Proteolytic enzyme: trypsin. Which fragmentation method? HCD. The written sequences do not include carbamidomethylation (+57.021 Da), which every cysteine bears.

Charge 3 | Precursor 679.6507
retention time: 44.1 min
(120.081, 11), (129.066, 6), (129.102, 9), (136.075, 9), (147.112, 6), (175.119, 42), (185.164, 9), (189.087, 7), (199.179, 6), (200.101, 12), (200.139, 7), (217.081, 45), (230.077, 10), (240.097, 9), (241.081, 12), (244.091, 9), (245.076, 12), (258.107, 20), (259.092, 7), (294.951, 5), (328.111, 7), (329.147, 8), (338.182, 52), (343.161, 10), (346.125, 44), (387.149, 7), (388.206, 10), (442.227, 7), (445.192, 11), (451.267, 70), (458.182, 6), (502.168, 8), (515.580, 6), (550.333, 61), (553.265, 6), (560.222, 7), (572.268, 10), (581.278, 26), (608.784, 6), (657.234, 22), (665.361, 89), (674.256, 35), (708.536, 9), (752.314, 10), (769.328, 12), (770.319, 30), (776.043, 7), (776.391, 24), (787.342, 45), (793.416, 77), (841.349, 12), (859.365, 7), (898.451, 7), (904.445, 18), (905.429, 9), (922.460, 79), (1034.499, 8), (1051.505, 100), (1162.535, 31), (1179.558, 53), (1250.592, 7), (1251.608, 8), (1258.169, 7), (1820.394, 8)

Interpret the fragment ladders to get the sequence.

Precursor: m/z 679.6507; charge: 3+; neutral mass: 2035.930 Da.

The y-ion series, read from the C-terminus, with a start of 19.018 (water plus a proton):
y1 175.119: +156.101 = R
y2 338.182: +163.063 = Y
y3 451.267: +113.085 = L/I
y4 550.333: +99.066 = V
y5 665.361: +115.028 = D
y6 793.416: +128.055 = Q
y7 922.460: +129.044 = E
y8 1051.505: +129.045 = maybe E
y9 1179.558: +128.053 = Q
y10 1250.592: +71.034 = A
Last y ion to MH+: 786.35 = an unassigned stretch

Here is the b series, read from the N-terminus and starting from a proton (1.007):
b2 217.081: +216.074 = a gap (could be D + T, or E + S, in either order)
b3 346.125: +129.044 = E
b4 445.192: +99.067 = V
b5 560.222: +115.030 = D
b6 674.256: +114.034 = N
b7 787.342: +113.086 = L/I

From these steps alone: {216.074}EVDNLAQ{129.045}EQDVLYR. Read L as L or I.

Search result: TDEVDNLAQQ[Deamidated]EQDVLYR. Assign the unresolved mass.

216.074 Da is TD, whose residues add up to 216.075.
129.045 Da is Q[Deamidated], whose residues add up to 129.043.
Calculated mass 2035.933 Da; observed 2035.930 Da.

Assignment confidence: confident, 99%
Labelled peaks: immonium Y (136.08), y1 (175.12), a2 (189.09), int AQ (200.10), b2 (217.08), int DN (230.08), int Q[Deamidated]E-H2O (241.08), int QD (244.09), int DE (245.08), int QQ[Deamidated] (258.11), int Q[Deamidated]E (259.09), b3-H2O (328.11), int VDN (329.15), y2 (338.18), int DNL (343.16), b3 (346.13), int QQ[Deamidated]E (387.15), y6-H2O^2 (388.21), int VDNL (442.23), b4 (445.19), y3 (451.27), y4 (550.33), b5 (560.22), y9-H2O^2 (581.28), b6-NH3 (657.23), y5 (665.36), b6 (674.26), b7-H2O (769.33), b7-NH3 (770.32), y6-NH3 (776.39), b7 (787.34), y6 (793.42), b8-NH3 (841.35), y7-H2O (904.45), y7-NH3 (905.43), y7 (922.46), y8 (1051.51), y9-NH3 (1162.54), y9 (1179.56), y10 (1250.59)